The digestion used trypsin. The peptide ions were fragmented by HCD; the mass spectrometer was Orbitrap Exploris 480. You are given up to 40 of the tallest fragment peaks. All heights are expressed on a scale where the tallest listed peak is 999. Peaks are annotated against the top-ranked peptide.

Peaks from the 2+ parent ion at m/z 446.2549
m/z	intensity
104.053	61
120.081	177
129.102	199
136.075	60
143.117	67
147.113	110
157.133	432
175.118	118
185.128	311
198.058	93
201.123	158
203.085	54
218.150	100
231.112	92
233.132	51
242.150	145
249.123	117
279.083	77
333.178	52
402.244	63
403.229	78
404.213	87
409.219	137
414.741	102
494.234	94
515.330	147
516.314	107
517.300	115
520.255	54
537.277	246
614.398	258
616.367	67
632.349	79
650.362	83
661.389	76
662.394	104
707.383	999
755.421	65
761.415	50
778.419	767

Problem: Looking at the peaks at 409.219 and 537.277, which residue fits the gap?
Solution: That is a gap of 128.058, so it matches glutamine (Q) (residue mass 128.059).

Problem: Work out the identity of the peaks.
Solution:
  175.12 y1 +R
  409.22 y3 +FS
  537.28 y4 +Q
  650.36 y5 +L
  707.38 y6 +G
  778.42 y7 +A
  185.13 b2 +IA
  242.15 b3 +G
  520.26 y4-NH3
  632.35 y5-H2O
  157.13 a2
  120.08 immonium F

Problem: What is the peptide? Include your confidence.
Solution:
1. IAGLQFSR [99%]

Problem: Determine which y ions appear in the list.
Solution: y1, y3, y4, y5, y6 and y7.

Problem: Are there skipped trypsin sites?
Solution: No site was missed.

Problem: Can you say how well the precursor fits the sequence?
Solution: The m/z should be 446.2560 in theory, so the error is -2.4 ppm.